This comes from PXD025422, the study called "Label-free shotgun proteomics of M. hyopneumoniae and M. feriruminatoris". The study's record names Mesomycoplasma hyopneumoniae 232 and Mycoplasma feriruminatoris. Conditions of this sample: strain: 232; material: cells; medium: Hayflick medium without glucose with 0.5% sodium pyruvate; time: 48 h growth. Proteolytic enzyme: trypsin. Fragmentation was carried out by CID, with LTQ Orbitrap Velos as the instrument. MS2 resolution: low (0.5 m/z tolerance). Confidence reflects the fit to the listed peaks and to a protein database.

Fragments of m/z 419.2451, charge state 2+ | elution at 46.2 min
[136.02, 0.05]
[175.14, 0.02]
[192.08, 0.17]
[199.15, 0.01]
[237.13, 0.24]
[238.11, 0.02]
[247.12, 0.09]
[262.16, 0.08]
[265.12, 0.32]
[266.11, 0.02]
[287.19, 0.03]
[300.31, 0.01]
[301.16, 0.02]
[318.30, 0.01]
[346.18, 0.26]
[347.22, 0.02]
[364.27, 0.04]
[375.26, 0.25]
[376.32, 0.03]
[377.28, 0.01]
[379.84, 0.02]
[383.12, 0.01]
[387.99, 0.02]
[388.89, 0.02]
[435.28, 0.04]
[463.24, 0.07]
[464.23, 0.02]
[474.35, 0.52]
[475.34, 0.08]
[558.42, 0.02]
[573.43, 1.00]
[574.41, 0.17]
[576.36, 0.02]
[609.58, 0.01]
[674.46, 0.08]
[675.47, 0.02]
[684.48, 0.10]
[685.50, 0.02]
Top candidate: YTVVLSR
How sure: confident, 99%
Mods: none
Share of listed intensity explained: 86%
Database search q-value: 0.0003
Taxon: Mesomycoplasma hyopneumoniae
Peak assignments:
m/z 175.14: y1
m/z 237.13: a2
m/z 247.12: b2-H2O
m/z 262.16: y2
m/z 265.12: b2
m/z 287.19: y5++
m/z 346.18: b3-H2O
m/z 364.27: b3
m/z 375.26: y3
m/z 376.32: y3 iso1
m/z 435.28: a4
m/z 463.24: b4
m/z 464.23: b4 iso1
m/z 474.35: y4
m/z 475.34: y4 iso1
m/z 558.42: b5-H2O
m/z 573.43: y5
m/z 574.41: y5 iso1
m/z 576.36: b5
m/z 674.46: y6
m/z 675.47: y6 iso1